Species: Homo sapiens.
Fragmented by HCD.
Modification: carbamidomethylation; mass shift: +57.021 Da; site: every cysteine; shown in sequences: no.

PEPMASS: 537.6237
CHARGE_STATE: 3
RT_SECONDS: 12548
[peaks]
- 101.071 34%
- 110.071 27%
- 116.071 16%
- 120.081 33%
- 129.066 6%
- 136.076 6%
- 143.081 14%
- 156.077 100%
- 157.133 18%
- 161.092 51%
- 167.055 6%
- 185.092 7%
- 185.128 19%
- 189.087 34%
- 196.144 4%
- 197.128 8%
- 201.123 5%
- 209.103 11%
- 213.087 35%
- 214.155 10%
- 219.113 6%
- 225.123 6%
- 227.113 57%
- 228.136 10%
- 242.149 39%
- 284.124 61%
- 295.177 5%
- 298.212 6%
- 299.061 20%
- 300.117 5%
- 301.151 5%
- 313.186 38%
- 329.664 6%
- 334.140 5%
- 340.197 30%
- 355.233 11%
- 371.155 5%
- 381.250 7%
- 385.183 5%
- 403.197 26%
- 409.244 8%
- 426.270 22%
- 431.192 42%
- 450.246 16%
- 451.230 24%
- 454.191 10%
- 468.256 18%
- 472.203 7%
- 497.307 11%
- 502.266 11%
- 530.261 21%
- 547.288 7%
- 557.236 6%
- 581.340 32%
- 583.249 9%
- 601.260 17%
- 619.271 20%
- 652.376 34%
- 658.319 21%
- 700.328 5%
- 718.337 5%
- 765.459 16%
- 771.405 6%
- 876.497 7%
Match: TSPDAFVQLALQLAH
P(correct): 0.65
Next best: TSPDAFVQIALQLAH - 0.30
The I/L forms fit the peaks equally well.
Precursor neutral mass: 1609.849 Da
Fragment ions (best match): 101.071: imm Q, 110.071: imm H, 120.081: imm F, 156.077: y_1, 157.133: int LA-CO, 161.092: a_2, 185.092: int SP, 185.128: int LA, 189.087: b_2, 209.103: y_2-H2O, 213.087: int PD, 214.155: int QL-CO, 219.113: int AF, 227.113: y_2, 228.136: int VQ, 242.149: int QL, 284.124: int PDA, 298.212: int LAL, 300.117: int SPD, 313.186: int QLA, 334.140: int DAF, 340.197: y_3, 355.233: int LQL, 371.155: int SPDA, 426.270: int QLAL, 431.192: int PDAF, 450.246: y_4-H2O, 451.230: y_4-NH3, 454.191: b_5-H2O, 468.256: y_4, 472.203: b_5, 530.261: int PDAFV, 581.340: y_5, 601.260: b_6-H2O, 619.271: b_6, 652.376: y_6, 658.319: int PDAFVQ, 700.328: b_7-H2O, 718.337: b_7, 765.459: y_7, 876.497: y_8-NH3